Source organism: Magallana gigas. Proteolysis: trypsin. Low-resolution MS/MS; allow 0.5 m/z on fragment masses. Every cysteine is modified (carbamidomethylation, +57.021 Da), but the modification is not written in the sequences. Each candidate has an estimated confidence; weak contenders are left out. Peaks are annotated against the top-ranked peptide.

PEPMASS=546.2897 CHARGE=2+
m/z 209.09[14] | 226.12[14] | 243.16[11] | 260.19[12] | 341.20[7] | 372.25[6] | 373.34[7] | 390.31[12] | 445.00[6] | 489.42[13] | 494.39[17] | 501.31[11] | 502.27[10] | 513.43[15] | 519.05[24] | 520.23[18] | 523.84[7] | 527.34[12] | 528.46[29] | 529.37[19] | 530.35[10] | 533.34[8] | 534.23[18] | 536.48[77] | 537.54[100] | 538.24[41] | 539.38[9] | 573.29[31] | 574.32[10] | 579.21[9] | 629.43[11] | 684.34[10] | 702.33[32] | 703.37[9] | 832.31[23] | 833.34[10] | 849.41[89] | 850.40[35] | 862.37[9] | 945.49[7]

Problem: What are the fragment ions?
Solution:
mz,ion
226.12,b2-NH3
243.16,b2
260.19,y2
373.34,b3-NH3
390.31,b3
489.42,y8^2
501.31,b4-H2O
537.54,p-H2O^2
538.24,p-NH3^2
573.29,y5
574.32,y5 13C
684.34,y6-H2O
702.33,y6
832.31,b7
833.34,b7 13C
849.41,y7
850.40,y7 13C
945.49,b8

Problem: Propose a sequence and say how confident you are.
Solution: NKFEPSELK (secure, 99%)

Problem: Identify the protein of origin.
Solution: Protein disulfide-isomerase (CGI_10011652, K1Q7T5), residues 204 to 212; number of other genes with the same peptide: 7.